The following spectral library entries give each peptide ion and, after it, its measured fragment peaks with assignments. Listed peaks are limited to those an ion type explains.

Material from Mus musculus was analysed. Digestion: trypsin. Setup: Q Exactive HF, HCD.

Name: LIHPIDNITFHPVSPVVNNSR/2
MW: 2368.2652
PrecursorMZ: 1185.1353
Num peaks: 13
346.223 12 b3-18
364.234 90 b3
689.398 16 b6
785.423 17 y7
803.433 14 b7
872.455 20 y8
916.518 14 b8
1003.532 24 y18^2
1068.574 100 y10
1072.044 17 y19^2
1205.633 52 y11
1352.706 19 y12
1453.772 46 y13
Estimated confidence: 0.99

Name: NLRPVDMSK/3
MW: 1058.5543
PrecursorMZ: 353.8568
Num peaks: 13
129.102 100 y1-18
130.086 70 y1-17
147.112 74 y1
200.139 82 a2
211.106 20 b2-17
216.133 19 y2-18
228.134 22 b2
234.144 59 y2
312.152 21 int. PVD
365.184 37 y3
462.200 9 y4-18
468.257 13 int. RPVD
480.208 40 y4
Estimated confidence: 0.99

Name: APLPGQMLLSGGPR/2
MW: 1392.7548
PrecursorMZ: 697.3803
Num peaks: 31
127.087 3 int. PG-28
141.102 46 a2
155.081 13 int. PG
169.097 74 b2
173.128 9 int. LS-28
175.118 16 y1
183.148 17 int. PL-28
199.180 7 int. LL-28
201.122 6 int. LS
211.143 8 int. PL
217.135 5 int. ML-28
227.175 3 int. LL
245.130 3 int. ML
255.144 7 y2-17
264.170 7 b3-18
282.181 12 b3
283.139 32 int. PGQ
414.179 9 int. PGQM
470.752 5 y9-18^2
473.246 16 y5
527.262 8 int. PGQML
556.796 25 y11^2
586.329 20 y6
640.349 3 int. PGQMLL
699.417 22 y7
830.456 26 y8
958.512 10 y9
1015.529 34 y10
1095.562 3 y11-17
1112.586 100 y11
1225.669 15 y12
Estimated confidence: 0.99

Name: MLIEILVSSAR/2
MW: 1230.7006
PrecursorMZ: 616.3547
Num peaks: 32
158.092 4 y1-17
159.112 2 int. VS-28
175.118 20 y1
185.164 3 int. LV-28
187.107 3 int. VS
199.180 13 int. LI-28
213.159 3 int. LV
215.138 13 int. IE-28
217.136 100 a2
227.175 11 int. LI
229.127 3 y2-17
243.133 31 int. IE
245.131 67 b2
316.159 3 y3-17
333.188 6 y3
338.206 2 int. LIE-18
356.217 19 int. LIE
358.214 18 b3
403.189 5 y4-17
420.219 23 y4
455.283 3 int. EILV
459.261 5 a4
469.297 3 int. LIEI
487.256 11 b4
502.263 3 y5-17
519.287 36 y5
600.339 4 b5
632.370 55 y6
745.454 45 y7
856.481 6 y8-18
874.496 64 y8
987.580 48 y9
Estimated confidence: 0.99